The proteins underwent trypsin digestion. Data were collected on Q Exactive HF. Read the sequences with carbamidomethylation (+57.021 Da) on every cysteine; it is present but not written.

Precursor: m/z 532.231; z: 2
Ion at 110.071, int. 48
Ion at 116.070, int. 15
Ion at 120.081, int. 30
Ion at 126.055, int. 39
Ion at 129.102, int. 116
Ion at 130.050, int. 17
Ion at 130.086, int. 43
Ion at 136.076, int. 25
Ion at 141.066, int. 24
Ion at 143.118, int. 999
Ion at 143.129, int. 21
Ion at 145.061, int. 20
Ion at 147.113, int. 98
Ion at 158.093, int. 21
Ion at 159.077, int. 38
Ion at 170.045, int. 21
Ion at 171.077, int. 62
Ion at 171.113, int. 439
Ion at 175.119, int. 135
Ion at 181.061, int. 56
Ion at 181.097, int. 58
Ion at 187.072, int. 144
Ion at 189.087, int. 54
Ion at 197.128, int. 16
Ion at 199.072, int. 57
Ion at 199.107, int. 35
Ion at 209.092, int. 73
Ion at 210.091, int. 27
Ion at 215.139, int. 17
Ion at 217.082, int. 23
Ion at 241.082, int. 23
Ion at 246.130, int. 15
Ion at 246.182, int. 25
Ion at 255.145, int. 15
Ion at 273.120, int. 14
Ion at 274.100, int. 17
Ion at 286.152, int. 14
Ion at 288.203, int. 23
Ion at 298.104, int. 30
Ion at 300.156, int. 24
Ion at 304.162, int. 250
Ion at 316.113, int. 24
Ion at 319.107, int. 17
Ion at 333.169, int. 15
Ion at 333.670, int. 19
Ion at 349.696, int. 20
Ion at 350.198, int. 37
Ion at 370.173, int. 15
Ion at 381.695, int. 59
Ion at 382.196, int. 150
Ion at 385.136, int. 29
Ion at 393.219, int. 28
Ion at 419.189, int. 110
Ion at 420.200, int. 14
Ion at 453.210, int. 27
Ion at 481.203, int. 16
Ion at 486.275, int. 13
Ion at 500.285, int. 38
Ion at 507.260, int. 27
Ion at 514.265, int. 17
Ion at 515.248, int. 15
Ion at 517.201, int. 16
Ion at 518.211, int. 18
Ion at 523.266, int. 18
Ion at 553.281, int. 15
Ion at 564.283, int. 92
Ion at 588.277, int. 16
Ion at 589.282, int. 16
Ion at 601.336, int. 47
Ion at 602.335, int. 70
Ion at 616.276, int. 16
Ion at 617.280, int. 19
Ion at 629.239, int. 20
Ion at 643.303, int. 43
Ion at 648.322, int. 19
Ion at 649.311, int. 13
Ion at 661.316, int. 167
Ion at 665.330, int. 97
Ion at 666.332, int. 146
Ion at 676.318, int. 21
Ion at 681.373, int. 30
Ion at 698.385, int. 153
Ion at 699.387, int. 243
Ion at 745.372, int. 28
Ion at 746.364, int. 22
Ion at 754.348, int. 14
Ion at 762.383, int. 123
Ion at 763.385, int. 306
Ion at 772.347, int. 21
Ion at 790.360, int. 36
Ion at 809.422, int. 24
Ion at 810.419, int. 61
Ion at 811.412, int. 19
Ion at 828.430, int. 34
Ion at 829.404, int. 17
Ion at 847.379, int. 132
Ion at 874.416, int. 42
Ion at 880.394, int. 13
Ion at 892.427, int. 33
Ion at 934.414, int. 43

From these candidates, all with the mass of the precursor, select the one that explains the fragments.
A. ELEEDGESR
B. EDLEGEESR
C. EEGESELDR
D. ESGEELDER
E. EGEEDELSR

D, i.e. ESGEELDER.

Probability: 0.99
Identified fragments: y1-NH3 = 158.093, y1 = 175.119, a2 = 189.087, b2-H2O = 199.072, b2 = 217.082, y2-H2O = 286.152, y2 = 304.162, b4-H2O = 385.136, y3 = 419.189, y4-H2O = 514.265, y4-NH3 = 515.248, y5-H2O = 643.303, y5 = 661.316, y6-H2O = 772.347, y6 = 790.360, y7 = 847.379, y8 = 934.414